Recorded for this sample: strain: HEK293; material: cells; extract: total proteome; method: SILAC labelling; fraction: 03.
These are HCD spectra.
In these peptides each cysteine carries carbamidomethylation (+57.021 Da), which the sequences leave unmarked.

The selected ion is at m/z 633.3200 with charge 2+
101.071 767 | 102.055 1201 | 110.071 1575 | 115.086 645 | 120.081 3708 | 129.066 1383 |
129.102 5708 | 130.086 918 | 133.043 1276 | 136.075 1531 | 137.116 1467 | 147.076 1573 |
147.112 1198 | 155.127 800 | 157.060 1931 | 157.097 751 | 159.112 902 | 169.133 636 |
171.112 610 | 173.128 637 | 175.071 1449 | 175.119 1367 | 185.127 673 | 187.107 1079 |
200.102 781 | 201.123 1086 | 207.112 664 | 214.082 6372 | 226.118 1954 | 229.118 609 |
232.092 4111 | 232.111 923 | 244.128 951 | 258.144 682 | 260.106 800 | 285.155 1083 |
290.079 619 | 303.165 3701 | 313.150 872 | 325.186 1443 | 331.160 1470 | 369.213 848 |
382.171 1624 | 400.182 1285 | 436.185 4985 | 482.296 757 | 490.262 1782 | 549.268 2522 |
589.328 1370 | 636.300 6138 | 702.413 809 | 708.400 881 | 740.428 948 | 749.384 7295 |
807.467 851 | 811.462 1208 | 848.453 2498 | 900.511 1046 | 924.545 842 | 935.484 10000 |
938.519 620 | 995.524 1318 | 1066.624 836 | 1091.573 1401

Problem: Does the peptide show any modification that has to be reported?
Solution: No modifications to list.

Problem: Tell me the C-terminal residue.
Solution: Lysine, written K.

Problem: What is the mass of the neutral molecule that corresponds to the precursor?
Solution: First m/z − 1.00728, then × 2: 1264.625 Da.

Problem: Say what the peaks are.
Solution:
  147.112 y1 +K
  436.185 y3 +CE
  549.268 y4 +L
  636.300 y5 +S
  749.384 y6 +L
  848.453 y7 +V
  935.484 y8 +S
  1091.573 y10 +GV
  175.071 b2 +SS
  232.092 b3 +G
  331.160 b4 +V
  129.102 y1-H2O
  130.086 y1-NH3
  258.144 y2-H2O
  157.060 b2-H2O
  214.082 b3-H2O
  313.150 b4-H2O
  400.182 b5-H2O
  147.076 a2
  303.165 a4
  157.097 internal GV
  159.112 internal VS-CO
  173.128 internal LS-CO
  187.107 internal VS
  201.123 internal LS
  226.118 internal SGV-H2O
  244.128 internal SGV
  290.079 internal CE
  102.055 Imm-E
  133.043 Imm-C(cam)

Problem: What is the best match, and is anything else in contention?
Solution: SSGVSVLSLCEK
Match probability: 0.99
Lower-ranked matches: -